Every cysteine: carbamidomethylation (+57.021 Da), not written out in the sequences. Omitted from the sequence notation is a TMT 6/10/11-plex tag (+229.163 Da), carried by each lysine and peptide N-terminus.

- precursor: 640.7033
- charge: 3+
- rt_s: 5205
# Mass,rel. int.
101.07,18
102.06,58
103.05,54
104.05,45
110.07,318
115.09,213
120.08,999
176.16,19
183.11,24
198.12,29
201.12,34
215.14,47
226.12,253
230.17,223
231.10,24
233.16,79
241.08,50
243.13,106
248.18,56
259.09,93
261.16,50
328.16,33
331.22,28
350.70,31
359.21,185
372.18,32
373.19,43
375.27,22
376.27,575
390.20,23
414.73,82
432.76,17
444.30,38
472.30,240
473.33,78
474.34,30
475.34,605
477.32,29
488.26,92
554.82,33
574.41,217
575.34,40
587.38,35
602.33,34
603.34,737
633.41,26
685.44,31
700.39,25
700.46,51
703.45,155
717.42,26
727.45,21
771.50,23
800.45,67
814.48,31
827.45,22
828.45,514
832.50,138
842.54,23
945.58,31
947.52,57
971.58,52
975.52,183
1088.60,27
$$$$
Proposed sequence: EIMPQFLEEVVK - near certain, 99%
Chemical formula: C83[13C]8H148N16[15N]2O24S
Mass error: +1.9 ppm
Explained intensity: 81%
Backbone bonds with an ion: 11 of 11
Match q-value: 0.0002
Taxon: Oreochromis niloticus
Precursor neutral mass: 1919.088 Da
Order not shown by the fragments: none
Labelled peaks: 101.07 [Imm-Q] | 102.06 [Imm-E] | 104.05 [Imm-M] | 120.08 [Imm-F] | 198.12 [internal PQ-CO] | 215.14 [internal LE-CO] | 226.12 [internal PQ] | 230.17 [cleaved tag] | 231.10 [internal EE-CO] | 233.16 [internal FL-CO] | 241.08 [internal EE-H2O] | 243.13 [internal LE] | 259.09 [internal EE] | 261.16 [internal FL] | 331.22 [a1] | 359.21 [b1] | 372.18 [internal LEE] | 373.19 [internal PQF] | 376.27 [y1] | 390.20 [internal FLE] | 444.30 [a2] | 472.30 [b2] | 475.34 [y2] | 574.41 [y3] | 575.34 [a3] | 603.34 [b3] | 685.44 [y4-H2O] | 700.39 [b4] | 703.45 [y4] | 800.45 [a5] | 814.48 [y5-H2O] | 828.45 [b5] | 832.50 [y5] | 945.58 [y6] | 947.52 [a6] | 975.52 [b6] | 1088.60 [b7]
Likely co-fragmented peptide: LLMLAAEHILNPK, 3+, precursor 641.06. Ions: 473.33 [y2] | 587.38 [b3] | 700.46 [b4] | 771.50 [b5] | 842.54 [b6] | 971.58 [b7]

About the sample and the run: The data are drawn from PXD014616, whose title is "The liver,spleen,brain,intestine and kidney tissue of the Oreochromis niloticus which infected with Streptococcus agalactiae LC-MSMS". This sample is of Oreochromis niloticus niloticus origin. Tissue lysis in urea/SDS, reduction, alkylation, trypsin digestion, TMT labelling, pooling, high-pH reversed-phase fractionation, then nanoLC C18 with Q Exactive MS/MS (m/z 350-1300). Recorded for this sample: fraction: 10. For digestion, trypsin was used. How were the spectra acquired? On Q Exactive, using HCD.